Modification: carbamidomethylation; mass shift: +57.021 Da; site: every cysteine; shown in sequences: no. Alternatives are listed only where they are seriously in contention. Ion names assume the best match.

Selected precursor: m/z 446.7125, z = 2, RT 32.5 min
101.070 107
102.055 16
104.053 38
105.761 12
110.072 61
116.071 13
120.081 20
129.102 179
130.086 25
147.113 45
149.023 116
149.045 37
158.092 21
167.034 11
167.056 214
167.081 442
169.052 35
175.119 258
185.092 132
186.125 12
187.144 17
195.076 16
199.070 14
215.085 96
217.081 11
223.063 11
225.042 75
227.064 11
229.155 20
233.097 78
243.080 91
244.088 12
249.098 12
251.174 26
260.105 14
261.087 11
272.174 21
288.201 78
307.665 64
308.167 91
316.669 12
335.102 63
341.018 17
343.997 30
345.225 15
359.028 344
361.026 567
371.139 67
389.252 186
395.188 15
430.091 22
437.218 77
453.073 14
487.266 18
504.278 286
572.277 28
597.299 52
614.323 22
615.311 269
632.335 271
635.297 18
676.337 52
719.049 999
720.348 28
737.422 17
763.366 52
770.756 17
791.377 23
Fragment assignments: 175.119 [y1 +R] | 288.201 [y2 +I] | 389.252 [y3 +T] | 504.278 [y4 +D] | 632.335 [y5 +Q] | 316.669 [y5²⁺] | 763.366 [y6 +M] | 261.087 [b2 +EM] | 158.092 [y1-NH3] | 614.323 [y5-H2O] | 615.311 [y5-NH3] | 307.665 [y5-H2O²⁺] | 243.080 [b2-H2O] | 371.139 [b3-H2O] | 102.055 [a1] | 233.097 [a2] | 101.070 [immonium Q] | 104.053 [immonium M]
Proposed sequence: EMQDTIR
Match probability: 99%
Next best: n/a
Calculated mass: 891.4120 Da
Intensity explained: 31%
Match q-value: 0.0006
Protein: Male fertility factor kl3 (kl-3, A8Y5B7)

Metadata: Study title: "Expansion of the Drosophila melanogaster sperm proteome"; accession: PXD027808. This sample is of Drosophila melanogaster origin. Recorded for this sample: strain: w1118; material: sperm from seminal vesicles; time: 7 days old; medium: cornmeal medium. Proteins were digested with trypsin. For these measurements the instrument was Q Exactive.